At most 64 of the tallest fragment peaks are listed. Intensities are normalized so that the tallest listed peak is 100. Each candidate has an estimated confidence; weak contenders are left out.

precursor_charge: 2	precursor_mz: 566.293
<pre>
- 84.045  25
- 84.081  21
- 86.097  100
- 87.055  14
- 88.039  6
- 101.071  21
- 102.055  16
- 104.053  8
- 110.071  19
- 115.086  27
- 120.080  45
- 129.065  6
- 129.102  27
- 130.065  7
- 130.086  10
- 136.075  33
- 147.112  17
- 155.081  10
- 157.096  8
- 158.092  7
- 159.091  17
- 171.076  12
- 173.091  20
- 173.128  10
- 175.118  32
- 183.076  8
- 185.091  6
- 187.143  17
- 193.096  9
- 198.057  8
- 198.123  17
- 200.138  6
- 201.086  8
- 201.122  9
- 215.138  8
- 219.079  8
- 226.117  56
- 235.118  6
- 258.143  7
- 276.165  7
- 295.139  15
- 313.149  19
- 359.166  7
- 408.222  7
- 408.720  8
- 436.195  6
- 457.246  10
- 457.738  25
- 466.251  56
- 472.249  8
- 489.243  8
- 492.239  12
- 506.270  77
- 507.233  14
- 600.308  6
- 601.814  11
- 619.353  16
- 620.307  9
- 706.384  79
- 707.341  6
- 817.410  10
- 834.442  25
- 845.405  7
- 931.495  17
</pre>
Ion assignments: 86.10 (L/I immonium); 706.38 (y6+); 506.27 (y4+); 466.25 (y8++); 226.12 (int PQ); 120.08 (F immonium); 175.12 (y1+); 834.44 (y7+); 84.05 (E-H2O immonium); 457.74 (y8-NH3++); 101.07 (Q immonium); 173.09 (a2+); 313.15 (int PQS); 931.50 (y8+); 198.12 (int PQ-CO); 102.06 (a1+); 619.35 (y5+); 295.14 (int PQS-H2O); 457.25 (y8-H2O++); 173.13 (int SL-CO); 817.41 (y7-NH3+); 201.12 (int SL); 183.08 (b2-H2O+); 408.72 (y7-H2O++); 201.09 (b2+); 489.24 (y4-NH3+); 158.09 (y1-NH3+)
Leading candidate: EAPQSLPFSR
How sure: almost certain
Mods: none
Elemental formula: C50H78N14O16
Theoretical neutral mass: 1130.5720 Da
Matched intensity: 64%
Backbone bonds with an ion: 6 of 9
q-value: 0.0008

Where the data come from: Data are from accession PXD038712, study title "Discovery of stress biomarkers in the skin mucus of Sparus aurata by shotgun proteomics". The origin of the sample is Sparus aurata. Sample conditions: material: skin mucus; treatment: hypoxia. Protease for the digest: trypsin. Data were collected on Q Exactive.